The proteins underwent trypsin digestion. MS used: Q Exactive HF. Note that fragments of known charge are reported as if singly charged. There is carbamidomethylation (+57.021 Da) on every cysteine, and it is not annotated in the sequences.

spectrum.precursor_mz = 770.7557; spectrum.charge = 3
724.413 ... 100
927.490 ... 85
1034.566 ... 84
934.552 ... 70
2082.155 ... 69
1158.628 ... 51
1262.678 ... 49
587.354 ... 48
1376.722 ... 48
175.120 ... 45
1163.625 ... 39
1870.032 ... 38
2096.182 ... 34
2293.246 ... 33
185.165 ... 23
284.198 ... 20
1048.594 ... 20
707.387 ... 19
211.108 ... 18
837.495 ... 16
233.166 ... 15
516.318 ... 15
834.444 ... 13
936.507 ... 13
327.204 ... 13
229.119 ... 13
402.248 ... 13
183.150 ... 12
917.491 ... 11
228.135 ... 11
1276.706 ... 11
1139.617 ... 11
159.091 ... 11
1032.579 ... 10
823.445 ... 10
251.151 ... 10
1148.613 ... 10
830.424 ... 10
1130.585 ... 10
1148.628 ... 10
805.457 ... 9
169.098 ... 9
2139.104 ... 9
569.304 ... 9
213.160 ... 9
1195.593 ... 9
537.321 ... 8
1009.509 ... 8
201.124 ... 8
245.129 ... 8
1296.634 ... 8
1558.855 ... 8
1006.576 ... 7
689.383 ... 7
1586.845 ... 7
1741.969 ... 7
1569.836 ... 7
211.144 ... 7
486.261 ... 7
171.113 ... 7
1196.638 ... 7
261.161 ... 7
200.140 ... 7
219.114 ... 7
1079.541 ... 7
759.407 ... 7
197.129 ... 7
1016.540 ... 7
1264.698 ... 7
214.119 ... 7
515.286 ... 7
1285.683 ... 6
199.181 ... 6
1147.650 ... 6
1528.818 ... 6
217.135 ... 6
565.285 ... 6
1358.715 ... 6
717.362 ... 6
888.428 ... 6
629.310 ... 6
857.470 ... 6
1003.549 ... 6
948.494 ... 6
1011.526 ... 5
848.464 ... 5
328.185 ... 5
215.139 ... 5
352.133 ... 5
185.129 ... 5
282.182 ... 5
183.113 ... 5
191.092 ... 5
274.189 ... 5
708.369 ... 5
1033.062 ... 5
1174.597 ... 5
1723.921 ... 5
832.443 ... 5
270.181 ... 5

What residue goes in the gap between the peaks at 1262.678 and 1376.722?
The gap equals 114.044 and corresponds to asparagine (N), which has a residue mass of 114.043.

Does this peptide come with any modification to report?
Yes, this peptide has acetylation on the N-terminus.

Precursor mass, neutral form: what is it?
Neutral mass = 3 × (m/z − 1.00728) = 2309.245 Da.

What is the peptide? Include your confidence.
(+42.01)-SVPSRPPATVLDNPLHALLDR
Confidence: very strong

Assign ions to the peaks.
724.413 = y6, 1034.566 = b10, 934.552 = y8, 2082.155 = y19, 1262.678 = b12, 587.354 = y5, 1376.722 = b13, 175.120 = y1, 1163.625 = y10, 185.165 = VL-CO internal, 1048.594 = y9, 707.387 = y6-NH3, 211.108 = b2-H2O, 837.495 = y7, 516.318 = y4, 834.444 = b8, 229.119 = b2, 183.150 = PL-CO internal, 917.491 = b9-H2O, 1276.706 = y11, 1032.579 = y19-H2O^2, 251.151 = LH internal, 169.098 = PA internal, 569.304 = b5, 213.160 = VL internal, 201.124 = a2, 1006.576 = a10, 1741.969 = y16, 1569.836 = b15-NH3, 211.144 = PL internal, 197.129 = VP internal, 1147.650 = b11, 1358.715 = b13-H2O, 328.185 = VLD internal, 185.129 = AL internal, 1033.062 = y19-NH3^2, 1723.921 = b16

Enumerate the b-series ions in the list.
b2, b5, b8, b10, b11, b12, b13 and b16.

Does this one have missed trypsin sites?
Missed cleavages: none.

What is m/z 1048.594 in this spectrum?
The peak at m/z 1048.594 is assigned to y9, which represents the last 9 residues (NPLHALLDR), charge 1+.

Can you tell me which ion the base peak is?
The peak at m/z 724.413 belongs to y6, i.e. the last 6 residues (HALLDR), charge 1+.